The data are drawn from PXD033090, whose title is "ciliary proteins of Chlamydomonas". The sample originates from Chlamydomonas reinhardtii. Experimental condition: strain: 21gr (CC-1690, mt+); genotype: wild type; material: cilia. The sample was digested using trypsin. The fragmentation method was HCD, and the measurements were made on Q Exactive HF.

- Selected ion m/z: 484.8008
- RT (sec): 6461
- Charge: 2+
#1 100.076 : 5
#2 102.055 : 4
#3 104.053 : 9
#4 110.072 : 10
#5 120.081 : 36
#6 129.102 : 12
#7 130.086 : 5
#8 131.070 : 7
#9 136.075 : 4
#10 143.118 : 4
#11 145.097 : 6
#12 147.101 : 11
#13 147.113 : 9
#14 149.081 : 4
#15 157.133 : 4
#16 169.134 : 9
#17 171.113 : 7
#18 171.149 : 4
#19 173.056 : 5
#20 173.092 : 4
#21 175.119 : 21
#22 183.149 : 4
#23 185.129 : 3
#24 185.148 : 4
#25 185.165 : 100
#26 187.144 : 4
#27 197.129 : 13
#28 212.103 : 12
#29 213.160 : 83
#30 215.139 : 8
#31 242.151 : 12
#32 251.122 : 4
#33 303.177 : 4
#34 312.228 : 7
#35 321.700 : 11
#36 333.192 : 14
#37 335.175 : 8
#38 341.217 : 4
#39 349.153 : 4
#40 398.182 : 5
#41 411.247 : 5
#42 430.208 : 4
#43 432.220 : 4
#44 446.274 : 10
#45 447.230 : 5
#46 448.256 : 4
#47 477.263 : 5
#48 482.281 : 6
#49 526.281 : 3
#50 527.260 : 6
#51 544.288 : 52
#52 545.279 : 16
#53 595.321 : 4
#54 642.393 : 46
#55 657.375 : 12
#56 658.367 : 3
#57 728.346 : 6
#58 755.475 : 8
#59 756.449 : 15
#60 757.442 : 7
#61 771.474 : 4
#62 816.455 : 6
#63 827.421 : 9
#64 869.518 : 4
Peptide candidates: {"VLVLPNWK": "confident, 99%"}
Modifications: none | Formula: C48H77N11O10 | Monoisotopic mass: 967.5855 Da | Mass error: +1.6 ppm | Explained intensity: 45% | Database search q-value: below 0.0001 | Precursor neutral mass: 967.587 Da
Fragment matches: 129.102 y(1)-H2O, 130.086 y(1)-NH3, 147.113 y(1), 185.165 a(2), 212.103 PN internal, 213.160 b(2), 312.228 b(3), 333.192 y(2), 398.182 PNW internal, 430.208 y(3)-NH3, 527.260 y(4)-NH3, 544.288 y(4), 657.375 y(5), 869.518 y(7)